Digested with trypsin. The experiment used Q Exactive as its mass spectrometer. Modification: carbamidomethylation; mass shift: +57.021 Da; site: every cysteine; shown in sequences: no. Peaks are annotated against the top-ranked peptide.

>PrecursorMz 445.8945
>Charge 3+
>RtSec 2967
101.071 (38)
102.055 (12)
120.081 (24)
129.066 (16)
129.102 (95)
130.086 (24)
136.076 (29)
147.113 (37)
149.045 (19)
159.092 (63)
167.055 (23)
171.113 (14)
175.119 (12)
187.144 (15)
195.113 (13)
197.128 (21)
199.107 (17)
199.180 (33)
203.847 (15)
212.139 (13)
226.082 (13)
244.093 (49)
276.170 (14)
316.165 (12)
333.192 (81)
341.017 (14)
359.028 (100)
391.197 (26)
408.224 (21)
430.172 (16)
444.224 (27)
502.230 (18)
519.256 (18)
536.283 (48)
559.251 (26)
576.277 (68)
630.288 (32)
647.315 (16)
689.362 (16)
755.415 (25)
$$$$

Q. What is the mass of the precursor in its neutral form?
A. From (m/z − 1.00728) × 3 we get 1334.662 Da.

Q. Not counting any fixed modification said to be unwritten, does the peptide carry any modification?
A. No, none to report.

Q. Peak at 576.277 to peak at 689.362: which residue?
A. The spacing comes out at 113.085. That corresponds to leucine or isoleucine (L/I), residue mass 113.084.

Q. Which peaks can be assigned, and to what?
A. imm Q 101.071; imm E 102.055; imm F 120.081; y1-H2O 129.102; y1-NH3 130.086; y1 147.113; imm W 159.092; DQ internal 244.093; b2 276.170; y2-NH3 316.165; y2 333.192; b3 391.197; NEW internal 430.172; y3-H2O 444.224; b4-NH3 502.230; b4 519.256; y4-NH3 559.251; y4 576.277; b5-NH3 630.288; b5 647.315; y5 689.362

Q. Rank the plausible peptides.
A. KFDQQINEWK
Confidence in the match: very high
Alternatives: none in contention

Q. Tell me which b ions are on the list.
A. b2, b3, b4 and b5.

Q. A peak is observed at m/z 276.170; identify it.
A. The peak at m/z 276.170 comes from b2, that is, the first 2 residues (KF), charge 1+.